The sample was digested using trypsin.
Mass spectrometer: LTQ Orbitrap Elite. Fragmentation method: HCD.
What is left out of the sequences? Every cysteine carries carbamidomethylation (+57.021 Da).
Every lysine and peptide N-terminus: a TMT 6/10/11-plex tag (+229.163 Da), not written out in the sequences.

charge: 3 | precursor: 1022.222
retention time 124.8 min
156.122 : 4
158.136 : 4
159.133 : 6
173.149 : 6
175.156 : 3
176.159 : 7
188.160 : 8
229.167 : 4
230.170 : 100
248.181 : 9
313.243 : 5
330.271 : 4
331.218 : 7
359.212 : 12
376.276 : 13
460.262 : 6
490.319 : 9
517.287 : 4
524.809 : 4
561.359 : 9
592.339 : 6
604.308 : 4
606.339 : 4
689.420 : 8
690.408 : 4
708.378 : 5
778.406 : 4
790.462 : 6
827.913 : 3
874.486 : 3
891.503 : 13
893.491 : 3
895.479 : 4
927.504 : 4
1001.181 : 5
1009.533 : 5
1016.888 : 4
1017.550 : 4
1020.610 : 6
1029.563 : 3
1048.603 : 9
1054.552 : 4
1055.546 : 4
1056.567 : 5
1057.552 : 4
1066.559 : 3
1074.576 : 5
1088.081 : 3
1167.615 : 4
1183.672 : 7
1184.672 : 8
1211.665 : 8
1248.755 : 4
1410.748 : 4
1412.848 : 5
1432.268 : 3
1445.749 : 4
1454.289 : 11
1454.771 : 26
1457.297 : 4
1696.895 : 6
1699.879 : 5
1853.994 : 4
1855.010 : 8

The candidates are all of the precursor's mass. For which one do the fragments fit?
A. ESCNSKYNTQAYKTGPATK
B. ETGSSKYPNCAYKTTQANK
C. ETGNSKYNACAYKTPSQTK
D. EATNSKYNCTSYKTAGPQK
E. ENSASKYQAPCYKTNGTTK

Candidate B: ETGSSKYPNCAYKTTQANK.

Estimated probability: 99%
Assignments: 230.170 [intact tag]; 331.218 [a_1+]; 359.212 [b_1+]; 376.276 [y_1+]; 460.262 [b_2+]; 490.319 [y_2+]; 517.287 [b_3+]; 524.809 [b_6++]; 561.359 [y_3+]; 604.308 [b_4+]; 606.339 [b_7++]; 689.420 [y_4+]; 790.462 [y_5+]; 874.486 [y_6-NH3+]; 891.503 [y_6+]; 927.504 [y_12++]; 1020.610 [a_6+]; 1048.603 [b_6+]; 1183.672 [a_7+]; 1184.672 [a_7+ 13C]; 1211.665 [b_7+]; 1248.755 [y_7+]; 1853.994 [y_12+]; 1855.010 [y_12+ 13C]